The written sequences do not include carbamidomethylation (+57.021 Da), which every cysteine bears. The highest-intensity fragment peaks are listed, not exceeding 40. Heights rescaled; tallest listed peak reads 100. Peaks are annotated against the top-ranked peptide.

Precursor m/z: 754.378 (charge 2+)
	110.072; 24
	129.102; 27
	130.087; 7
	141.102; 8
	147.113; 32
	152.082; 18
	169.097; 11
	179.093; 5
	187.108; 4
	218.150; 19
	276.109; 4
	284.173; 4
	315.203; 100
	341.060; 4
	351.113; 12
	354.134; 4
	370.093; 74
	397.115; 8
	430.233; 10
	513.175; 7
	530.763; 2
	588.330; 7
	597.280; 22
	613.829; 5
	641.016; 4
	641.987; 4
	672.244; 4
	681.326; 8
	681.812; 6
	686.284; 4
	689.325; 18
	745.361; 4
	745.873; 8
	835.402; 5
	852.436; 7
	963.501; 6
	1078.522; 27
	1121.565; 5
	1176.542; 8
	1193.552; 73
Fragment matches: 315.20 (y(3)); 1193.55 (b(11)); 147.11 (y(1)); 129.10 (y(1)-H2O); 1078.52 (b(10)); 597.28 (b(11)++); 218.15 (y(2)); 169.10 (internal-PA); 430.23 (y(4)); 681.33 (b(13)++); 141.10 (internal-PA-CO); 130.09 (y(1)-NH3); 963.50 (b(9)); 835.40 (b(8)); 530.76 (b(10)-H2O++)
Candidates:
  RGYVASNSKDDPAK (fairly confident, 90%)
Chemical formula: C63H102N20O23
Calculated monoisotopic mass: 1506.7427 Da
Share of listed intensity explained: 59%
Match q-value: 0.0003
Precursor neutral mass: 1506.741 Da

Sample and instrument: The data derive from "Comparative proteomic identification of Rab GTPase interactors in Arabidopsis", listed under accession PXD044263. Organism: Arabidopsis thaliana. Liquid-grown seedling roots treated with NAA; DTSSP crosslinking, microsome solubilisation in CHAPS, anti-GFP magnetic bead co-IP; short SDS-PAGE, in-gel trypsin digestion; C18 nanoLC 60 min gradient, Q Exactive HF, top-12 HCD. Recorded for this sample: strain: Col-0; material: roots; treatment: naphthyl acetic acid; dose: 5 µM; time: 3 days after treatment (17 days growth); medium: 0.3x Murashige and Skoog, 1% sucrose, liquid; extract: anti-GFP co-immunoprecipitation of crosslinked microsomes. Digestion was done with trypsin.